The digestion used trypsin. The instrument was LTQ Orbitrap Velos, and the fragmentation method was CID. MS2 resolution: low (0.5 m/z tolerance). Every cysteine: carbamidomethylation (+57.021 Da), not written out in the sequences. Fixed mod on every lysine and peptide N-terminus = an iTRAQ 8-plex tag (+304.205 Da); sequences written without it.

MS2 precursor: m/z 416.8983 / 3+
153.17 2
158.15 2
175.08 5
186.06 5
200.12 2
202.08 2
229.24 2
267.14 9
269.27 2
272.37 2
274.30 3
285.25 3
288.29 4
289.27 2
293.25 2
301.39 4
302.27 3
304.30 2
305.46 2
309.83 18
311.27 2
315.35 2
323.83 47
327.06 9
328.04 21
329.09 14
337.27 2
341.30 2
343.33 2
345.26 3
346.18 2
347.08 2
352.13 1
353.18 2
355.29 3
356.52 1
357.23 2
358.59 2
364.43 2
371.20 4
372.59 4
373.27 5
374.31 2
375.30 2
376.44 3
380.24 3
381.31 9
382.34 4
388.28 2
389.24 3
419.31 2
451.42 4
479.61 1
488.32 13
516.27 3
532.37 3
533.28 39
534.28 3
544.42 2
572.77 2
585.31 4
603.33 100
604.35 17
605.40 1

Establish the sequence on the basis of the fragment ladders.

Precursor neutral mass is 1247.673 Da (m/z 416.8983, charge state 3+).

The y ladder begins at 19.018 (water plus a proton) and is read from the C-terminus:
y1 175.08: +156.06 = R
y2 274.30: +99.22 = V
y3 373.27: +98.97 = V
y4 488.32: +115.05 = D
y5 603.33: +115.01 = D
Delta (MH+ - last y): 645.35 = an unresolved gap

Combined: (645.35 Da)DDVVR. These steps give only the mass of each gap.

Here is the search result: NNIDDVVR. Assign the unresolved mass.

Gap 645.35 -> (itraq8)-NNI (645.375)
Peptide mass: 1247.678 Da (calculated).

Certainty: confident
Marked peaks: y1 (175.08) | y2 (274.30) | y3 (373.27) | y4 (488.32) | y5 (603.33) | b2 (533.28) | b2++ (267.14) | b3++ (323.83) | b4++ (381.31) | y3-H2O (355.29) | b2-NH3 (516.27) | b2 isotope (534.28) | y5 isotope (604.35)